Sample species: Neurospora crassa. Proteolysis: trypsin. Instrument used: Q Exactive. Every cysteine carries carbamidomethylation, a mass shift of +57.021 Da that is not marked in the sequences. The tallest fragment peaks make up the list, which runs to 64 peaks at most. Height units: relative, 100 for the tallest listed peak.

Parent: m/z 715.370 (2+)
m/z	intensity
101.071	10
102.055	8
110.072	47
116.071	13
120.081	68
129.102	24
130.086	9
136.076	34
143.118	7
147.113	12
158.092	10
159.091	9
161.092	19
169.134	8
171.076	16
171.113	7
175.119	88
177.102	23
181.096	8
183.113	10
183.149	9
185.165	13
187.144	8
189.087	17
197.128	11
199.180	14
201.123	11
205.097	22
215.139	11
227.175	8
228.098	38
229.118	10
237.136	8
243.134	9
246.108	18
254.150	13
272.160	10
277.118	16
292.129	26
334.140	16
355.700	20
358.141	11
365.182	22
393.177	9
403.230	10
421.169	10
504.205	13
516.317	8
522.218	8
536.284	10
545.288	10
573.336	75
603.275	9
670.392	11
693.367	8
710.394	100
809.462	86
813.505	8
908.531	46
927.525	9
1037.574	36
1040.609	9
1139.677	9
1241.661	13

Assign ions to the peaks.
175.119: y1, 403.230: y3, 516.317: y4, 573.336: y5, 710.394: y6, 355.700: y6^2+, 809.462: y7, 908.531: y8, 1037.574: y9, 1241.661: y11, 189.087: b2, 246.108: b3, 393.177: b4, 522.218: b5, 158.092: y1-NH3, 693.367: y6-NH3, 171.076: b2-H2O, 228.098: b3-H2O, 504.205: b5-H2O, 603.275: b6-H2O, 161.092: a2, 365.182: a4, 143.118: int(GL-CO), 171.113: int(GL), 177.102: int(GF-CO), 199.180: int(LL-CO), 201.123: int(EV-CO), 205.097: int(GF), 227.175: int(LL), 229.118: int(EV), 237.136: int(VH), 277.118: int(FE), 292.129: int(SGF), 334.140: int(GFE), 421.169: int(SGFE), 102.055: imm. E, 110.072: imm. H, 120.081: imm. F

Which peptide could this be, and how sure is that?
* TSGFEVVHGLLDR - 0.90

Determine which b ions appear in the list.
b2, b3, b4 and b5.

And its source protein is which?
phenylalanine--tRNA ligase (NCU08888, Q1K6A2), residues 499 to 511.